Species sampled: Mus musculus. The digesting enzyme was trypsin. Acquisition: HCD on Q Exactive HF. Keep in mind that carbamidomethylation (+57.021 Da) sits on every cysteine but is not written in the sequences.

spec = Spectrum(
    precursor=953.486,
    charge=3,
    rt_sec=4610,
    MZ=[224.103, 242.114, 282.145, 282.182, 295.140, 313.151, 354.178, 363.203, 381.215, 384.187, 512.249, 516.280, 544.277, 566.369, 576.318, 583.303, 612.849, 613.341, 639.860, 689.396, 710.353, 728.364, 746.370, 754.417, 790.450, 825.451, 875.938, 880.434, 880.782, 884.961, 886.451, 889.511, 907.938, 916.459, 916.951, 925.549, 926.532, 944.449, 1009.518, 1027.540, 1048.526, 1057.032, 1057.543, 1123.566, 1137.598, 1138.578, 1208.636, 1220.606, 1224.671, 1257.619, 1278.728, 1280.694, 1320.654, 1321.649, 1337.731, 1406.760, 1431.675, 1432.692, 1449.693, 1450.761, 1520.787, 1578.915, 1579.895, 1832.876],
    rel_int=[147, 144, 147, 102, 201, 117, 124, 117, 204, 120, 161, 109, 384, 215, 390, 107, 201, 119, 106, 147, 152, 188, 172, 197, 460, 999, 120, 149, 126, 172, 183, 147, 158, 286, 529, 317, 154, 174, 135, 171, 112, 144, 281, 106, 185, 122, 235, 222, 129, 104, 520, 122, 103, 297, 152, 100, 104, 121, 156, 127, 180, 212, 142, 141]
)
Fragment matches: y_5 (576.32); y_6 +L (689.40); y_7 +T (790.45); y_8 +V (889.51); y_10 +SM(+15.99) (1123.57); y_12 +T(-18.01)N (1320.65); y_18^2+ (916.46); y_21^2+ +PLA (1057.03); y_22^2+ +Y (1138.58); b_6 (583.30); b_7 +Y (746.37); b_10 +PLA (1027.54); y_11-NH3 (1220.61); y_13-NH3 (1431.68); y_18-NH3^2+ (907.94); y_21-NH3^2+ (1048.53); b_3-H2O (282.15); b_7-H2O (728.36); b_10-H2O (1009.52); b_14-H2O (1321.65); b_16-H2O (1520.79); internal-PGS-H2O (224.10); internal-PGS (242.11); internal-PLA (282.18); internal-APGS (313.15); internal-AAQT(-18.01) (354.18); internal-PGSAA (384.19); y_21^2+ isotope (1057.54)
Candidate: TTPPSVYPLAPGSAAQT(-18.01)NSM(+15.99)VTLGCLVK [30%]; else TTPPSVYPLAPGS(-18.01)AAQTNSM(+15.99)VTLGCLVK [5%]
Neutral mass: 2857.436 Da